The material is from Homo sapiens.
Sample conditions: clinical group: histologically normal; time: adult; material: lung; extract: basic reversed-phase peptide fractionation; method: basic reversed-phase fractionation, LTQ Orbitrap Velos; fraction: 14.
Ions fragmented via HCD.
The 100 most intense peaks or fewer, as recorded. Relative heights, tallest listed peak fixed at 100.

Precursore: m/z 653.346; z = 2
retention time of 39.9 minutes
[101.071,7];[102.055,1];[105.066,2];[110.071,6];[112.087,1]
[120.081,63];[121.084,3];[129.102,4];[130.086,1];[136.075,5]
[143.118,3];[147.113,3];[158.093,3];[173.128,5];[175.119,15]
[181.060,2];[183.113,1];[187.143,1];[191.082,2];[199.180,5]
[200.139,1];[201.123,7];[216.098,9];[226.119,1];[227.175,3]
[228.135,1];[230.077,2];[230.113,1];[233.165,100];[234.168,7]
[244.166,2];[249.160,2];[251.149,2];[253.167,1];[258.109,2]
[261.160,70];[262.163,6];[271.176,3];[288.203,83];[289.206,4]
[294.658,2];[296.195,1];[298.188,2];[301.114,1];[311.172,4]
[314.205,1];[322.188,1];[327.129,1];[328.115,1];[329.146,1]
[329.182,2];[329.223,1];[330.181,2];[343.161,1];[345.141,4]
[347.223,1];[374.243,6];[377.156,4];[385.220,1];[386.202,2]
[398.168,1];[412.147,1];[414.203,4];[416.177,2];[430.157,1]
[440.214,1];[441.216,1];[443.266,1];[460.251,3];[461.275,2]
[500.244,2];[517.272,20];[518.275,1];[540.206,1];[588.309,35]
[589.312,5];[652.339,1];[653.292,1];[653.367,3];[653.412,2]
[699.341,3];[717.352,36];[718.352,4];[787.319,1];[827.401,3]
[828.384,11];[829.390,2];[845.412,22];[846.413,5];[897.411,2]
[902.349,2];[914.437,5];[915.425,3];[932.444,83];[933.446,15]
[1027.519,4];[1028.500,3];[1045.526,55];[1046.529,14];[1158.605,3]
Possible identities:
  FLLSQEAGGDLR, 99%
Molecular formula: C57H92N16O19
Calculated mass: 1304.6725 Da
Intensity explained: 91%
Measured neutral mass: 1304.677 Da
Residues whose order the peaks leave open: G9-D10
Explained peaks: imm. Q (101.071), imm. E (102.055), imm. R-NH3 (112.087), imm. F (120.081), imm. F M+1 (121.084), y1-NH3 (158.093), internal-LS-CO (173.128), y1 (175.119), internal-LS-H2O (183.113), internal-LL-CO (199.180), internal-LS (201.123), internal-SQ (216.098), internal-LL (227.175), internal-GGD (230.077), internal-QE-CO (230.113), a2 (233.165), a2 M+1 (234.168), internal-QE (258.109), b2 (261.160), b2 M+1 (262.163), y2-NH3 (271.176), y2 (288.203), y2 M+1 (289.206), y6²⁺ (294.658), internal-LLS-H2O (296.195), internal-AGGD (301.114), internal-LSQ-H2O (311.172), internal-LLS (314.205), internal-SQE-H2O (327.129), internal-QEA (329.146), internal-LSQ (329.182), internal-GGDL (343.161), internal-SQE (345.141), b3 (374.243), y3-H2O (385.220), y3-NH3 (386.202), y8-H2O²⁺ (414.203), internal-SQEA (416.177), b4-H2O (443.266), y4 (460.251), b4 (461.275), y5-NH3 (500.244), y5 (517.272), y5 M+1 (518.275), y6 (588.309), y6 M+1 (589.312), y7-H2O (699.341), y7 (717.352), y7 M+1 (718.352), y8-H2O (827.401), y8-NH3 (828.384), y8-NH3 M+1 (829.390), y8 (845.412), y8 M+1 (846.413), y9-H2O (914.437), y9 (932.444), y9 M+1 (933.446), y10-H2O (1027.519), y10-NH3 (1028.500), y10 (1045.526), y10 M+1 (1046.529), y11 (1158.605)